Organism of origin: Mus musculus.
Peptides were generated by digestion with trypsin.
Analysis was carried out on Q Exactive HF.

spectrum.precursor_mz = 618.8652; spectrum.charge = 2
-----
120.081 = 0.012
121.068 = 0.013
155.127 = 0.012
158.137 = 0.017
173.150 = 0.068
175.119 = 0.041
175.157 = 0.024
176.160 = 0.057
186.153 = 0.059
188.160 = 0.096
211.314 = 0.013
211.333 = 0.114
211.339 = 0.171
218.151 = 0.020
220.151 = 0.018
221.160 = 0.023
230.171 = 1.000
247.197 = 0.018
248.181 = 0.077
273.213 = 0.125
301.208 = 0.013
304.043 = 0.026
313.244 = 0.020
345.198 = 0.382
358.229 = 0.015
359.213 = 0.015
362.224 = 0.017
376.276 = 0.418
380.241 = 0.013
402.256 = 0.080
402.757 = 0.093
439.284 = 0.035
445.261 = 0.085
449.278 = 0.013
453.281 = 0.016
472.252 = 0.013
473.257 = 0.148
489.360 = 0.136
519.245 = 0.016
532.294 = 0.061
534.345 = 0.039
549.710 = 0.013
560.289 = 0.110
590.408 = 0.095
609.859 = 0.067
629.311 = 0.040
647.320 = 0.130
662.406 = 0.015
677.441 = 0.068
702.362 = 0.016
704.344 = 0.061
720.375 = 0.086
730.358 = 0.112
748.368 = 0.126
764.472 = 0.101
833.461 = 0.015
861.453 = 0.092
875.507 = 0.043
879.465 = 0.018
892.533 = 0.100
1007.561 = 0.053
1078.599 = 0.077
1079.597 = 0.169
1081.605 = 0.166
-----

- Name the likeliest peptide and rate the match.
  (+229.16)-DQSSTLK(+229.16) (prob. 99%)

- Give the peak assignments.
  intact tag (230.171) | y1 (376.276) | b1 (345.198) | b2 (473.257) | y2 (489.360) | b4 (647.320) | b5 (748.368) | b5-H2O (730.358) | b3 (560.289) | y5 (764.472) | y6 (892.533) | y3 (590.408) | b6 (861.453) | a5 (720.375) | a2 (445.261) | y4 (677.441) | p-H2O 2+ (609.859) | a3 (532.294) | y6-NH3 (875.507) | b4-H2O (629.311) | a6 (833.461)